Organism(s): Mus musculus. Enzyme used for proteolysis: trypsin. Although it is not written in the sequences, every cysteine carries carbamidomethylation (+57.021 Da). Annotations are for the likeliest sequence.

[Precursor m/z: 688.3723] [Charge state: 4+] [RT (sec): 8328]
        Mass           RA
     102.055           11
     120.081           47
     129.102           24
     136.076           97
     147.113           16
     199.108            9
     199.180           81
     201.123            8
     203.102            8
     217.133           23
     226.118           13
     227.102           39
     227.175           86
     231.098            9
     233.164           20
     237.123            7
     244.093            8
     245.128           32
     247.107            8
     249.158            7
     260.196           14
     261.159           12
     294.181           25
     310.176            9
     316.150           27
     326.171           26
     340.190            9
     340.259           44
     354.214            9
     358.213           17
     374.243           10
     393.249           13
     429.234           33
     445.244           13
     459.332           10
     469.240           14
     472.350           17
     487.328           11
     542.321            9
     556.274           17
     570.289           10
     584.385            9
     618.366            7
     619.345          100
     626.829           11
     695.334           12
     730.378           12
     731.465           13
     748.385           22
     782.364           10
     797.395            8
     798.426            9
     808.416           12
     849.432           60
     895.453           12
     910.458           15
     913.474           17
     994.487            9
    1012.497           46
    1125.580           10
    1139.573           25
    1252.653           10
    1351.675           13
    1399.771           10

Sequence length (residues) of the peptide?
It has 23 residues.

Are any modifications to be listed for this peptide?
Modifications to report: none.

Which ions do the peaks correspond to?
Imm-E 102.055, Imm-F 120.081, y1-H2O 129.102, Imm-Y 136.076, y1 147.113, int. PE-CO 199.108, a2 199.180, int. LS 201.123, int. TE-CO 203.102, int. FP-CO 217.133, int. PQ 226.118, int. PE 227.102, b2 227.175, int. TE 231.098, int. LF-CO 233.164, int. FP 245.128, int. LF 261.159, y2 294.181, y5++ 310.176, int. PEV 326.171, b3 340.259, int. PQK 354.214, int. LFP 358.213, int. LLF 374.243, y3 393.249, int. PFLS 445.244, a4 459.332, int. PQKD 469.240, b4 487.328, b5 584.385, y5 619.345, int. PQKDPE 695.334, y6-H2O 730.378, y6 748.385, y7 849.432, y15++ 910.458, y8-H2O 994.487, y8 1012.497, y9 1125.580, y11 1351.675

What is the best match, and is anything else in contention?
1. LLLFPFLSPQKDPEIYTEPEVFK (almost certain)

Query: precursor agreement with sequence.
m/z (calc) = 688.3727; error = -0.6 ppm.